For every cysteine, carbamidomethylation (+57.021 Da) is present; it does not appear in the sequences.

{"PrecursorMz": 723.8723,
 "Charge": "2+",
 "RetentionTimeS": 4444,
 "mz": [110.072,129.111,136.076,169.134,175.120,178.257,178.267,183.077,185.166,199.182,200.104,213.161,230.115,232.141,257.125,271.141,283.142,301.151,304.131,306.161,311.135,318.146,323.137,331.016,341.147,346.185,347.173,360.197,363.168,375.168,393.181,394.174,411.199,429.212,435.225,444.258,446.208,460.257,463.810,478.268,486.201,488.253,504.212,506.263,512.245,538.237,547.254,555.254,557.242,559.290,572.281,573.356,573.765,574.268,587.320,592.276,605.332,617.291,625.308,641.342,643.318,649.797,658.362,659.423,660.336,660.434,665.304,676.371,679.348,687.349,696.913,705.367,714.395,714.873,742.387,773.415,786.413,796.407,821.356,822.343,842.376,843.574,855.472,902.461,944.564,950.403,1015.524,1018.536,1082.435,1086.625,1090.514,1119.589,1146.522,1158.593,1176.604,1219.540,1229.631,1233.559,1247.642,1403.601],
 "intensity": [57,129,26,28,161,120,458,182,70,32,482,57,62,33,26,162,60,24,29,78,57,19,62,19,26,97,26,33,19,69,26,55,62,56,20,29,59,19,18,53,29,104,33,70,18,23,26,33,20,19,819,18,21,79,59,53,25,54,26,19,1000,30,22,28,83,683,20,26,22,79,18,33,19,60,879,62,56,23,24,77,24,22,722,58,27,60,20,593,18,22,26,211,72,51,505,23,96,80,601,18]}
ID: AQAGTYLVAPENGR
Estimated confidence: confident
Molecular formula: C62H99N19O21; Theoretical neutral mass: 1445.7263 Da; Mass error: +2.6 ppm; Share of listed intensity explained: 67%; Cleavages seen: 11 of 13; From protein: Metalloprotease inhibitor (Transcriptional regulator) protein (RHE_CH01654, Q2K9N4); Location: 33-46; Organism: Rhizobium etli; Order taken from the database: A1-Q2, P10-E11
Fragment annotation:
m/z 175.120: y1
m/z 232.141: y2
m/z 346.185: y3
m/z 572.281: y5
m/z 643.318: y6
m/z 742.387: y7
m/z 855.472: y8
m/z 1018.536: y9
m/z 1119.589: y10
m/z 1176.604: y11
m/z 1247.642: y12
m/z 200.104: b2
m/z 271.141: b3
m/z 429.212: b5
m/z 592.276: b6
m/z 705.367: b7
m/z 555.254: y5-NH3
m/z 625.308: y6-H2O
m/z 1158.593: y11-H2O
m/z 1229.631: y12-H2O
m/z 679.348: y13-H2O^2+
m/z 183.077: b2-NH3
m/z 311.135: b4-NH3
m/z 411.199: b5-H2O
m/z 574.268: b6-H2O
m/z 687.349: b7-H2O
m/z 786.413: b8-H2O
m/z 714.873: prec-H2O^2+
m/z 230.115: int AGT
m/z 257.125: int QAG
m/z 323.137: int PEN-H2O
m/z 341.147: int PEN
m/z 393.181: int AGTY
m/z 435.225: int GTYL
m/z 136.076: Y immonium
Likely co-fragmented peptide: IVSPVQANESDMR, charge 2, m/z 723.36; its peaks: b2 213.161, y2 306.161, y7 822.343, y8 950.403, y10 1146.522, y11 1233.559

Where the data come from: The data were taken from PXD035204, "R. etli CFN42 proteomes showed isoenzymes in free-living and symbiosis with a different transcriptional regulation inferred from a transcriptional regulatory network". Sample source (organism): Rhizobium etli CFN 42. The sample: strain: CFN42; material: bacteroids from root nodules; setting: symbiosis with Phaseolus vulgaris; time: 18 days post-inoculation. The protein sample was treated with trypsin for digestion. Instrument: LTQ (fragmentation by HCD).